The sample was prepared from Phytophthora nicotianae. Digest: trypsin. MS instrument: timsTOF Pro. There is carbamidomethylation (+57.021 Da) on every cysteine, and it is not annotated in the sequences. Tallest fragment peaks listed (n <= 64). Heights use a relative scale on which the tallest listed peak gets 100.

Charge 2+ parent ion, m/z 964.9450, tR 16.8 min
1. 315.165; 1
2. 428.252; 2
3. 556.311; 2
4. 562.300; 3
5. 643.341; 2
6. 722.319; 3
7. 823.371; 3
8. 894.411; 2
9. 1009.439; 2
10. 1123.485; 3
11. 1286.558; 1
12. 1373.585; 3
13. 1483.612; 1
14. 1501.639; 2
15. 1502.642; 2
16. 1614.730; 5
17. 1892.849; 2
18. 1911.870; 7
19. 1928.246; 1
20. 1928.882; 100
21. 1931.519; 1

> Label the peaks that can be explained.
[(562.30, "y(6)"), (722.32, "y(7) +C"), (823.37, "y(8) +T"), (894.41, "y(9) +A"), (1009.44, "y(10) +D"), (1123.49, "y(11) +N"), (1286.56, "y(12) +Y"), (1373.59, "y(13) +S"), (1501.64, "y(14) +Q"), (1614.73, "y(15) +I"), (315.17, "b(4)"), (428.25, "b(5) +I"), (556.31, "b(6) +Q"), (643.34, "b(7) +S"), (1483.61, "y(14)-H2O"), (1928.88, "precursor"), (1502.64, "y(14) iso1")]

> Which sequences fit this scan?
GSAVIQSYNDATCGTAGTR
Confidence in the match: firm, 99%

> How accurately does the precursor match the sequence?
By calculation the m/z is 964.9420, which means an error of +3.1 ppm.